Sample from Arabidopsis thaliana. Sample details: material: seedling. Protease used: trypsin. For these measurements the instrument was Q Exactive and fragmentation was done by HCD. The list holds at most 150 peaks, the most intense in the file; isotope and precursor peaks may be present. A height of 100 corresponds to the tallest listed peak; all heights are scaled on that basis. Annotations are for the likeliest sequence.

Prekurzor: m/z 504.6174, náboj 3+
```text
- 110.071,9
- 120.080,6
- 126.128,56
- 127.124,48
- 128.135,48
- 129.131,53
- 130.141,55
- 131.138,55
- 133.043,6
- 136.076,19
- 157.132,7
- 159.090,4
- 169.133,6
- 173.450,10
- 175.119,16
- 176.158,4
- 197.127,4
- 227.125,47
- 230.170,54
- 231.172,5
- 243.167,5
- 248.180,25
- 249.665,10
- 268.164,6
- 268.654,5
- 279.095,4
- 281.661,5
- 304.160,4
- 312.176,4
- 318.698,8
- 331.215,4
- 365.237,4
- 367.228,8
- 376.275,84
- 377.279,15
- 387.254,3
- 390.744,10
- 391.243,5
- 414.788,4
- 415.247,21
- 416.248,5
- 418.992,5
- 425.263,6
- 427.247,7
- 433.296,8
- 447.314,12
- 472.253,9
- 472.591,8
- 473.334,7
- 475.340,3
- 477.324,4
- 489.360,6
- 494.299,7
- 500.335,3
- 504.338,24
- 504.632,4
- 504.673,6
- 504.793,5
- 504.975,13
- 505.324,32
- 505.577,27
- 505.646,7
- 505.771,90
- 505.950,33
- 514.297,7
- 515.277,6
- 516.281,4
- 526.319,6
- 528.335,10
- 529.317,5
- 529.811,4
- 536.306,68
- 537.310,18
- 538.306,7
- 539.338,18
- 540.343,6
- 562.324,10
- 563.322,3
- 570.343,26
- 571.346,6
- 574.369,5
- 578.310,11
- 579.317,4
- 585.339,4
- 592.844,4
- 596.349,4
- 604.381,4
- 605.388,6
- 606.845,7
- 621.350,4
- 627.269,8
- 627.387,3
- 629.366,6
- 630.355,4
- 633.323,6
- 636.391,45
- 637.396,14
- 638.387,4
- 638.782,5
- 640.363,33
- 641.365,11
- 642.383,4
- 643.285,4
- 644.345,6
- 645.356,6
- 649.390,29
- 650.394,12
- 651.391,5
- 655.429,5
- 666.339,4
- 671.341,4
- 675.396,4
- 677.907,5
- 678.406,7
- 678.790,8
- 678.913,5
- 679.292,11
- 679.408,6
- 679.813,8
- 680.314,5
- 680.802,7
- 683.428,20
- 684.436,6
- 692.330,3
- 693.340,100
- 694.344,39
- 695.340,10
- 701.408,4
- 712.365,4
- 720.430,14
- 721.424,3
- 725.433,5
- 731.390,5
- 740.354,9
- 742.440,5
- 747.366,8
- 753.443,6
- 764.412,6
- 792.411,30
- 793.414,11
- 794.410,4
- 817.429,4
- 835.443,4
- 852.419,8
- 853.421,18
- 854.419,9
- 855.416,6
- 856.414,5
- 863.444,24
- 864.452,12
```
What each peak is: 126.128 = tag reporter, 127.124 = tag reporter, 128.135 = tag reporter, 129.131 = tag reporter, 130.141 = tag reporter, 131.138 = tag reporter, 133.043 = immonium C(cam), 136.076 = immonium Y, 230.170 = whole tag, 231.172 = whole tag 13C, 268.654 = y2^2, 312.176 = y6^3, 376.275 = y1, 377.279 = y1 13C, 387.254 = a2, 415.247 = b2, 416.248 = b2 13C, 536.306 = y2, 537.310 = y2 13C, 578.310 = b3, 579.317 = b3 13C, 649.390 = y3, 650.394 = y3 13C, 651.391 = y3 13C2, 693.340 = b4, 694.344 = b4 13C, 720.430 = y4, 764.412 = a5, 792.411 = b5, 793.414 = b5 13C, 863.444 = b6, 864.452 = b6 13C
Likeliest peptide: [TMT6plex]-GQYDVALC[Carbamidomethyl]K[TMT6plex]
Estimated probability: 0.90
Chemical formula: C61[13C]8H112N14[15N]2O19S; Calculated monoisotopic mass: 1510.8219 Da; Precursor mass error: +5.6 ppm; Intensity explained: 46%; Backbone bonds with an ion: 7 of 8; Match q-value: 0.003